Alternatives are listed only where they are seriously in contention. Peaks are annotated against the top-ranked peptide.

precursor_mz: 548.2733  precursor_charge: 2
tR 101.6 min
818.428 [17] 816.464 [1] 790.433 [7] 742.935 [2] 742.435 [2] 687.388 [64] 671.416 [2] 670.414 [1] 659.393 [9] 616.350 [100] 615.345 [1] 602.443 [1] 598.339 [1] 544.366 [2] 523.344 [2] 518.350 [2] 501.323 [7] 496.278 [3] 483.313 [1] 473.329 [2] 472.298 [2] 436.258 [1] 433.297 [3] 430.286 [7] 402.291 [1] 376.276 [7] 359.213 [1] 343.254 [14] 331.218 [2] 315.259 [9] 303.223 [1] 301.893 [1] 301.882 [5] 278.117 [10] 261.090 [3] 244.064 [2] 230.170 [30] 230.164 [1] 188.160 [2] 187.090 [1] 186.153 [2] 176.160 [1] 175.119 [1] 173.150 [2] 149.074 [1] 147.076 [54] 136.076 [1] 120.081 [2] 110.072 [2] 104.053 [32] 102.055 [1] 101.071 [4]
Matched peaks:
| m/z | ion |
|---|---|
| 101.071 | imm Q |
| 104.053 | imm M |
| 147.076 | y1 |
| 230.170 | whole tag |
| 261.090 | y2-NH3 |
| 278.117 | y2 |
| 315.259 | a1 |
| 343.254 | b1 |
| 402.291 | a2 |
| 430.286 | b2 |
| 473.329 | a3 |
| 483.313 | b3-H2O |
| 501.323 | b3 |
| 598.339 | b4-H2O |
| 616.350 | b4 |
| 659.393 | a5 |
| 687.388 | b5 |
| 790.433 | a6 |
| 818.428 | b6 |
Rank 1: (tmt)-ISADAMMQ
Match confidence: 0.99
Modifications: a TMT 6/10/11-plex tag on the N-terminus
Theoretical neutral mass: 1094.5303 Da
Error: +1.6 ppm
Protein match: Troponin I, cardiac muscle (Tnni3, P48787)
Protein's organism: Mus musculus
Precursor neutral mass: 1094.532 Da
Order not fixed by the main ion series: none

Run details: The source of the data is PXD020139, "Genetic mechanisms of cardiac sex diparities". Species of origin: Mus musculus. Recorded for this sample: material: heart; mixed conditions: sexes and strains or genotypes in one TMT set; fraction: 3. Cleavage enzyme: trypsin. MS/MS on Q Exactive HF, fragmentation by HCD.